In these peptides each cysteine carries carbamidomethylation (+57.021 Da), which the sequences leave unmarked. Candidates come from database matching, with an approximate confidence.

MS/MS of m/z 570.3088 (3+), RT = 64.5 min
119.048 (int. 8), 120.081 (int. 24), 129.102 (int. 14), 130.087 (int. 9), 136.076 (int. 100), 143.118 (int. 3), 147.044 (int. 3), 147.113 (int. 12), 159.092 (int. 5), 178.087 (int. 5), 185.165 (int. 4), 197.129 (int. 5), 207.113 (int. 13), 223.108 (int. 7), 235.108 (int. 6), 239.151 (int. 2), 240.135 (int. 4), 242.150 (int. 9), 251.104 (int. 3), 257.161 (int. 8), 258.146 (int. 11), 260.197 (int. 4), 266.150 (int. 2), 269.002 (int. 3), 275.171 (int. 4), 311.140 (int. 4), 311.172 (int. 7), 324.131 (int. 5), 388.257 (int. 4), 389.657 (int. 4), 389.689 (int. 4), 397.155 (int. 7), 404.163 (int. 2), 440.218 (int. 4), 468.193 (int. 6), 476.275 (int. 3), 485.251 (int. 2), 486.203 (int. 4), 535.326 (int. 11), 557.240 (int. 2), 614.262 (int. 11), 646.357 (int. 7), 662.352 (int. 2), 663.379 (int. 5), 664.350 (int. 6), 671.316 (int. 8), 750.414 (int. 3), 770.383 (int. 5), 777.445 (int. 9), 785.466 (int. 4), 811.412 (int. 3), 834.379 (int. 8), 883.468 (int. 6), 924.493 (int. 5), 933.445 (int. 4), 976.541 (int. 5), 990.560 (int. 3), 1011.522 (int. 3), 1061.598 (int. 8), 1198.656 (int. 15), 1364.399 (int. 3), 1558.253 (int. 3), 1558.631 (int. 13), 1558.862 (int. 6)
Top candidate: YSFIHADVIQFLQK
How sure: confident
Mods: none
Theoretical neutral mass: 1707.8984 Da
Intensity explained: 60%
Bonds covered: 11 of 13
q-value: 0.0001
Order taken from the database: Y1-S2, F3-I4
Peak identities: y1 = 147.113, y2 = 275.171, y3 = 388.257, y4 = 535.326, y5 = 663.379, y8 = 990.560, y9 = 1061.598, y10 = 1198.656, b2 = 251.104, b7 = 834.379, b8 = 933.445, y1-18 = 129.102, y1-17 = 130.087, y2-18 = 257.161, y2-17 = 258.146, y5-17 = 646.357, a2 = 223.108, SF-28 internal = 207.113, SF internal = 235.108, IQ internal = 242.150, HAD internal = 324.131, SFIH internal = 485.251, F immonium = 120.081, Y immonium = 136.076

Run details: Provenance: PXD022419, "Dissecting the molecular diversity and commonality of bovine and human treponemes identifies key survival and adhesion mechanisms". Recorded for this sample: organism: Treponema phagedenis; material: cell pellet. Cleaved with trypsin. The data come from Q Exactive.